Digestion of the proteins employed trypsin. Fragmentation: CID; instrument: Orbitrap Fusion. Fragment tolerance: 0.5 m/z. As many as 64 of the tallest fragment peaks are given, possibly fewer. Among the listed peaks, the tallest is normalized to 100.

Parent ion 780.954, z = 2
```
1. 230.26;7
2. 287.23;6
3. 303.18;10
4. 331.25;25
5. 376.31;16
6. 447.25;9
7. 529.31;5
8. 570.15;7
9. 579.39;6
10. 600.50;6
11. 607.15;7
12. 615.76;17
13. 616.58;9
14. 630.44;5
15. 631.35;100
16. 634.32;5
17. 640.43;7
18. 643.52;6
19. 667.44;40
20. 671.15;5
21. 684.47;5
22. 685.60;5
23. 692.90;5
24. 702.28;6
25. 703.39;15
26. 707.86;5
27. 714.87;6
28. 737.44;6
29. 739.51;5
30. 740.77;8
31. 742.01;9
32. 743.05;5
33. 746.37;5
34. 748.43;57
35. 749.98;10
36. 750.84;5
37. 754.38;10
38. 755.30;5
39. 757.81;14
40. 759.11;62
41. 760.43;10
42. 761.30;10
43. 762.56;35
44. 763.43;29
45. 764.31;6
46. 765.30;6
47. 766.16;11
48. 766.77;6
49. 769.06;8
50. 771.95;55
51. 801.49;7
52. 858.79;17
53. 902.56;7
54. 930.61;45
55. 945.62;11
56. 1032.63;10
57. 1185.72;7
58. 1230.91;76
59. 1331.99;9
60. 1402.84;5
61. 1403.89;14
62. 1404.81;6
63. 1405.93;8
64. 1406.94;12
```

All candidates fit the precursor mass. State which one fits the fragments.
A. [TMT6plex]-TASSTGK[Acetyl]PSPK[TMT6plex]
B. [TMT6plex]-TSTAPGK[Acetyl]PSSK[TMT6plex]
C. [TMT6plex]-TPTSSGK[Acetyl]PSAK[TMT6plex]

Option C. Matched b and y ions per candidate: 5 for A, 5 for B and 16 for C.

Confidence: 0.99
Annotated peaks: y4 = 631.35 | y10 = 1230.91 | precursor-H2O(2+) = 771.95 | b7 = 930.61 | b1 = 331.25 | y10(2+) = 615.76 | y1 = 376.31 | b5 = 703.39 | y7 = 945.62 | y8 = 1032.63 | b6 = 760.43 | a1 = 303.18 | y2 = 447.25 | y5 = 801.49 | b10 = 1185.72 | a7 = 902.56 | b3 = 529.31